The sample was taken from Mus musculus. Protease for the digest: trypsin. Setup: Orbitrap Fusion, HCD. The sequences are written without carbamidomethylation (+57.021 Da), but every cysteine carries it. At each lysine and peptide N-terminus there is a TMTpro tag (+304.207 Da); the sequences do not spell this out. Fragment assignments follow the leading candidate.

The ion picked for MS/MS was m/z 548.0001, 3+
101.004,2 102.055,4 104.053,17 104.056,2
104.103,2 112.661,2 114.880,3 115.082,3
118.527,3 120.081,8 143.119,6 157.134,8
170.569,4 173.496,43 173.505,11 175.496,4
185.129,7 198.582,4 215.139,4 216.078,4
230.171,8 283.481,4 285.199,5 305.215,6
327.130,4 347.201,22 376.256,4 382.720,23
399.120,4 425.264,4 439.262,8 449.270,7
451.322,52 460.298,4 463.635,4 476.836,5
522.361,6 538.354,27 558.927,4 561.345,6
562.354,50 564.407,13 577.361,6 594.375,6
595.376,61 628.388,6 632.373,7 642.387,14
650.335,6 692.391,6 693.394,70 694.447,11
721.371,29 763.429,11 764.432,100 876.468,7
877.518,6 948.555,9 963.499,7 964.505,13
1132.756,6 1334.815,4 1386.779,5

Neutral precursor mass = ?
Taking the proton mass 1.00728 off the m/z and then multiplying by 3 gives 1640.978 Da.

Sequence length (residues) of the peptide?
Residue count: 11.

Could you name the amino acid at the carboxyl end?
That is lysine (K).

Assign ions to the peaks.
451.322 is y1 | 538.354 is y2 | 595.376 is y3 | 694.447 is y4 | 449.270 is b2 | 562.354 is b3 | 693.394 is b4 | 764.432 is b5 | 877.518 is b6 | 948.555 is b7 | 577.361 is y3-H2O | 632.373 is y10-NH3²⁺ | 157.134 is int(AL-CO) | 185.129 is int(AL) | 104.053 is Imm-M | 305.215 is whole tag

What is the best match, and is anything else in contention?
GSIMALAVGSK (0.99)

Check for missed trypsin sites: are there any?
None present.

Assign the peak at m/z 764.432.
The signal at m/z 764.432 corresponds to b5, namely the first 5 residues (GSIMA), charge 1+.